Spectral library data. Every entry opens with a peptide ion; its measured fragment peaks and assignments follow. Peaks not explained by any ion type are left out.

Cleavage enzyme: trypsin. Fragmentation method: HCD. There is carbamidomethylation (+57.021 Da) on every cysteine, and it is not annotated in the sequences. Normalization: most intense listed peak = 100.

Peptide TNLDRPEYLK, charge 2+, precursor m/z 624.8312
102.055 16 imm. E
129.102 62 y1-H2O
130.086 52 y1-NH3
136.076 91 imm. Y
147.113 100 y1
216.098 39 b2
260.196 25 y2
423.256 12 y3
826.406 46 b7
920.482 12 y7
989.465 59 b8
1033.549 23 y8
1074.547 30 a9
1102.543 35 b9
Posterior probability: 0.99